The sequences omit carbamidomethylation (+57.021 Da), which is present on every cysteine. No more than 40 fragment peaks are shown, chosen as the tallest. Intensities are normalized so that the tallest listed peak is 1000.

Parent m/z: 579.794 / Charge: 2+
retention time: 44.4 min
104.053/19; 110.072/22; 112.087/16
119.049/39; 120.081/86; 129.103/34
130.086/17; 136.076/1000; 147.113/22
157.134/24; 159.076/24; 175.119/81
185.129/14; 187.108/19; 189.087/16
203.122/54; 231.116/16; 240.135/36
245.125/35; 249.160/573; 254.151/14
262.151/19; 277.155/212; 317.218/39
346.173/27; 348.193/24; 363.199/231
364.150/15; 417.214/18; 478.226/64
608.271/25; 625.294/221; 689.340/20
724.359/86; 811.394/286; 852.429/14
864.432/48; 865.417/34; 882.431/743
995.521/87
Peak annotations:
| m/z | ion |
|---|---|
| 112.087 | Imm-R-NH3 |
| 120.081 | Imm-F |
| 136.076 | Imm-Y |
| 157.134 | int. LA-CO |
| 159.076 | int. AS |
| 175.119 | y1 |
| 185.129 | int. LA |
| 187.108 | int. SV |
| 189.087 | int. TS |
| 245.125 | y2-NH3 |
| 249.160 | a2 |
| 262.151 | y2 |
| 277.155 | b2 |
| 346.173 | y3-NH3 |
| 348.193 | b3 |
| 363.199 | y3 |
| 364.150 | int. FDT |
| 417.214 | b4-H2O |
| 478.226 | y4 |
| 608.271 | y5-NH3 |
| 625.294 | y5 |
| 724.359 | y6 |
| 811.394 | y7 |
| 882.431 | y8 |
| 995.521 | y9 |
Candidates:
* YLASVFDTSR, probability 0.99
Share of listed intensity explained: 90%
Bonds covered: 9 of 9
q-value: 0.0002
Precursor neutral mass: 1157.573 Da
Order taken from the database: none

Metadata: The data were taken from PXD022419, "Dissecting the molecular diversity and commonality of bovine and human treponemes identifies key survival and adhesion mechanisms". Conditions of this sample: organism: Treponema pedis; material: cell pellet. The proteins had been digested by trypsin. Spectra were acquired on Q Exactive.